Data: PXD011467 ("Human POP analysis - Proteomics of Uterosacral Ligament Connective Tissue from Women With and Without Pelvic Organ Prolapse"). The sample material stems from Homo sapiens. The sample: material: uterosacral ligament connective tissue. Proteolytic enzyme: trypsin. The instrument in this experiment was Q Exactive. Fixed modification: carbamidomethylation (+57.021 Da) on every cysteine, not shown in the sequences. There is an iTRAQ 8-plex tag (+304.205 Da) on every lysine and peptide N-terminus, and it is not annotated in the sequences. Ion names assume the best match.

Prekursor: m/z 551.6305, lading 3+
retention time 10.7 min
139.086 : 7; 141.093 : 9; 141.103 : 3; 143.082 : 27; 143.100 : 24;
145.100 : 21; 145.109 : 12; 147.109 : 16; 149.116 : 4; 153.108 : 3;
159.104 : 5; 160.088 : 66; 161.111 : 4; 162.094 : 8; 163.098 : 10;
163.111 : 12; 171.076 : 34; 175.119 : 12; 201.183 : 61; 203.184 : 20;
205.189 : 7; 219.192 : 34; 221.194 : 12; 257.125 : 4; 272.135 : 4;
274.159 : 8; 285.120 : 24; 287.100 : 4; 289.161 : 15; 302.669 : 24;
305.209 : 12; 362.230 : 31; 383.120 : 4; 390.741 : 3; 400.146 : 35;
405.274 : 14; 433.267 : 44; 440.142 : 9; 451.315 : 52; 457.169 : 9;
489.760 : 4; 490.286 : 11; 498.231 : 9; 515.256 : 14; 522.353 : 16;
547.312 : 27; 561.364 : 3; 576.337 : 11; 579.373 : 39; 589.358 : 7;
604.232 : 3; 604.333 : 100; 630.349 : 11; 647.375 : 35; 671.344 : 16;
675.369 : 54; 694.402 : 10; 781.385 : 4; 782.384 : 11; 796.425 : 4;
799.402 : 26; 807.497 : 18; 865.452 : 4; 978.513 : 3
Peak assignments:
int. P(+15.99)GN	285.12
whole tag	305.21
b1	362.23
int. P(+15.99)GND	400.15
a2	405.27
b2	433.27
y1	451.32
int. P(+15.99)GNDG	457.17
y7 2+	489.76
y2	522.35
b3	547.31
y3-H2O	561.36
a4	576.34
y3	579.37
b4	604.33
a5	647.38
b5	675.37
y4	694.40
y6	865.45
y7	978.51
Top hit: GANGAP(+15.99)GNDGAK (0.90)
Precursor mass error: -2.6 ppm
Intensity explained: 46%
Bonds covered: 10 of 11
Protein match: Collagen alpha-1(I) chain (COL1A1, P02452)
Protein positions: 698-709
Observed mass: 1651.870 Da